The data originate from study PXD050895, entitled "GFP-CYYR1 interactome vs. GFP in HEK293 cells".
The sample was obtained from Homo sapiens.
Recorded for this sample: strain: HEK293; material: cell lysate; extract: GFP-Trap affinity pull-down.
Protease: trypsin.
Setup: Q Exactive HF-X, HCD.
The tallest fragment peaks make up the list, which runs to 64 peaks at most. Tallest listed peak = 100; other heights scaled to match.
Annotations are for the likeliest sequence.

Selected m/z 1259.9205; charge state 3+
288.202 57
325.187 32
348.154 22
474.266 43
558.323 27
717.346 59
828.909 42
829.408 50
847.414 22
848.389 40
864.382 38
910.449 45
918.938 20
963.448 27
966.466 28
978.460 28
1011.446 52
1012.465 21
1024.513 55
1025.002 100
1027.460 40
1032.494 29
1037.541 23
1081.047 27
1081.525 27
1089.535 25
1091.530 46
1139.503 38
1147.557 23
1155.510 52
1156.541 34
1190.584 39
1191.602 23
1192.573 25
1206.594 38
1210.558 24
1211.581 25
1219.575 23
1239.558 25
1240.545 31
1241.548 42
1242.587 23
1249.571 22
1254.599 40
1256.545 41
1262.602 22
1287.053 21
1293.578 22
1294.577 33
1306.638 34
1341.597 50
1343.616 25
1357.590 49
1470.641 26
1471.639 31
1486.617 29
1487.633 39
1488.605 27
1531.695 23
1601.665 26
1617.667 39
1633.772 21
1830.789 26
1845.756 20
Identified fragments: 288.202 (y2); 474.266 (y4); 717.346 (y6); 848.389 (y7); 1011.446 (y8); 1139.503 (y9); 1240.545 (y10); 1341.597 (y11); 1470.641 (y12); 1617.667 (y13); 1845.756 (y15); 1294.577 (y21++); 348.154 (b3); 847.414 (b7); 978.460 (b8); 1091.530 (b9); 1190.584 (b10); 828.909 (b14++); 910.449 (b15++); 1024.513 (b17++); 1081.047 (b18++); 829.408 (b7-H2O); 1210.558 (b20-NH3++); 1241.548 (y10 isotope); 1471.639 (y12 isotope)
Sequences that fit:
1) FAEKEELMLVHSLEYIDLM[Oxidation]ETTQYMNEGELR, moderate
2) FAEKEELMLVHSLEYIDLMETTQYM[Oxidation]NEGELR, very weak
Same sequence; the site is what is uncertain.
From protein: Protein deacetylase HDAC6 (HDAC6, Q9UBN7) | Species: Homo sapiens | Observed mass: 3776.740 Da